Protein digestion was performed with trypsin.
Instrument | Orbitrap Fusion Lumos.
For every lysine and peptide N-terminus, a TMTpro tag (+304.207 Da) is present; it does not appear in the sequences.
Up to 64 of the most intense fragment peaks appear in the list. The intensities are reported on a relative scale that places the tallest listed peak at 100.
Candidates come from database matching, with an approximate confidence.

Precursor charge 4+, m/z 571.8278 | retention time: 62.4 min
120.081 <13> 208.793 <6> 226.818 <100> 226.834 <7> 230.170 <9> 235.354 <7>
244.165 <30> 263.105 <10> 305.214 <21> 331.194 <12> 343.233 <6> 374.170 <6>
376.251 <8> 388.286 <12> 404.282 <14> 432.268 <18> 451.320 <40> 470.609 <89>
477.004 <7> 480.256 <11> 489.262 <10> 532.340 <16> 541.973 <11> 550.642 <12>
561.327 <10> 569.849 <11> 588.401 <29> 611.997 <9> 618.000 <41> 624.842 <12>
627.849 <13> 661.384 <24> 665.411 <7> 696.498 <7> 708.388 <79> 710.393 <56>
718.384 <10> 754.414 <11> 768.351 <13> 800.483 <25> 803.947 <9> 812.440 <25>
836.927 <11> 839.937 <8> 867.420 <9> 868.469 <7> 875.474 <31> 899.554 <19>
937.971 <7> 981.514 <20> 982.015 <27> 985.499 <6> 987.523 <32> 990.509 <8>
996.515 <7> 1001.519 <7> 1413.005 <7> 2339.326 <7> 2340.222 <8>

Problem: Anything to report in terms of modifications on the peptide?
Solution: No, none.

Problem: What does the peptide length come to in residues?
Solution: 15 residues.

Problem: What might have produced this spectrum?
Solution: AGVEVDDRGFIRVDK (0.99)

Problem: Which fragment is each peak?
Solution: y1 451.320, y3 665.411, y7++ 569.849, y8+++ 432.268, y9+++ 470.609, y11+++ 541.973, b1 376.251, b3 532.340, b4 661.384, b6 875.474, b7 990.509, b14+++ 611.997, y10-NH3++ 754.414, y11-NH3++ 803.947, y12-NH3++ 868.469, Imm-F 120.081, tag ion 305.214

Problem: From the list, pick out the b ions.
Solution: b1, b3, b4, b6, b7 and b14.